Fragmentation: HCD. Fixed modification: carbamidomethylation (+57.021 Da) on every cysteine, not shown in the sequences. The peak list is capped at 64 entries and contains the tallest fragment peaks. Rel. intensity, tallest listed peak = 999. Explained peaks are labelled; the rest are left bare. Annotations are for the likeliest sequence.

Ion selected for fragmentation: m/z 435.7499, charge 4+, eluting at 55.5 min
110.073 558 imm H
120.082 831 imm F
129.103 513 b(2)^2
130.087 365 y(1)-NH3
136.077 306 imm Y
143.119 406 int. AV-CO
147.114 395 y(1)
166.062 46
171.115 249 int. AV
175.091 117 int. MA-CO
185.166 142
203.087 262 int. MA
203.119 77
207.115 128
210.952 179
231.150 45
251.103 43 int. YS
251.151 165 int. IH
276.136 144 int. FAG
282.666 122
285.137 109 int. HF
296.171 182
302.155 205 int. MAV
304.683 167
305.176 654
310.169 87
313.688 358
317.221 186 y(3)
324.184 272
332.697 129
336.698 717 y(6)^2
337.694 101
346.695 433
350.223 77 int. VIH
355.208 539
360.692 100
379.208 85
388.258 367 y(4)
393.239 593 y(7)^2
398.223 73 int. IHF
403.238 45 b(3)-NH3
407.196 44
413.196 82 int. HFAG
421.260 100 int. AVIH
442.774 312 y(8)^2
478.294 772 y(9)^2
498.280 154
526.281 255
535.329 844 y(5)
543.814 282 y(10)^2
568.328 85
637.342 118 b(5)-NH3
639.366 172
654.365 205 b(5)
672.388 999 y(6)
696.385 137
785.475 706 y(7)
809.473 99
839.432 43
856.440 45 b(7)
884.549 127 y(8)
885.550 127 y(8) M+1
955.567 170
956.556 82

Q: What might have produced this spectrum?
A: KKYSFMAVIHFAGLK
Est. probability: 0.99

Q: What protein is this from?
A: UDP-glucose 4-epimerase (GALE, Q14376), residues 78 to 92.